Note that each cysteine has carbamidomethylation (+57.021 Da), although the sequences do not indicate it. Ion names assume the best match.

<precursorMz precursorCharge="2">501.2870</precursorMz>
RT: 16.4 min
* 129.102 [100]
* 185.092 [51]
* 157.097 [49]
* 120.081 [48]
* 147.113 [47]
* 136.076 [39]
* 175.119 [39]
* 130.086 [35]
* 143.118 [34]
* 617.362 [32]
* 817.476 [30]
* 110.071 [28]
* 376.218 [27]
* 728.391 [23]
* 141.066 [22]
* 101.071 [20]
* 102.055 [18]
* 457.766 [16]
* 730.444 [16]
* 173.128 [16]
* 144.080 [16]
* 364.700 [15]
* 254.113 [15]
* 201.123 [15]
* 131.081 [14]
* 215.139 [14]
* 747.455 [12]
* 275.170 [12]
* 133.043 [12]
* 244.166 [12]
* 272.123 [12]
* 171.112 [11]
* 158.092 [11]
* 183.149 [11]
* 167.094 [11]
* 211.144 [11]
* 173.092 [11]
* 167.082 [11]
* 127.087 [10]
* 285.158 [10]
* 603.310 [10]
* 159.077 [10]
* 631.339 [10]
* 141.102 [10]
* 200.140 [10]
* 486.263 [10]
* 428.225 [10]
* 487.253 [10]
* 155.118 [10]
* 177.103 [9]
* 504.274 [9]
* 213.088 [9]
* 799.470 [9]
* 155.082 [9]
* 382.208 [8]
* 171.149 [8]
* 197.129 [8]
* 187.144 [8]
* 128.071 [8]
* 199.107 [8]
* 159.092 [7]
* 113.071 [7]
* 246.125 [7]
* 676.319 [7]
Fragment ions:
147.113	y1 +K
275.170	y3 +GA
376.218	y4 +T
504.274	y5 +Q
617.362	y6 +L
730.444	y7 +L
817.476	y8 +S
457.766	y9(2+) +P
185.092	b2 +SP
272.123	b3 +S
129.102	y1-18
130.086	y1-17
200.140	y2-18
201.123	y2-17
486.263	y5-18
487.253	y5-17
799.470	y8-18
167.082	b2-18
254.113	b3-18
157.097	a2
101.071	imm Q
Call: SPSLLQTGAK, firm
PTMs: none
Error: +4.1 ppm
Matched intensity: 47%
Backbone bonds with an ion: 8 of 9
Source protein: Myb-binding protein 1A (PAL_GLEAN10010096, L5JXD5)
Residues: 1328-1337
Protein's organism: Pteropus alecto
Neutral mass: 1000.559 Da
Residues the ladder does not order: G8-A9

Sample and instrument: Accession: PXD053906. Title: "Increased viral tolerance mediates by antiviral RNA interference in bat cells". Sample from Pteropus alecto. The sample: strain: PaKi (bat kidney cell line); material: cell lysate immunoprecipitate; treatment: Sindbis virus (SINV-GFP) infection; dose: MOI 0.5; time: 24 h post infection; extract: J2 anti-dsRNA antibody pull-down. enzyme=trypsin. Instrument used: Q Exactive HF. Fragmentation used: HCD.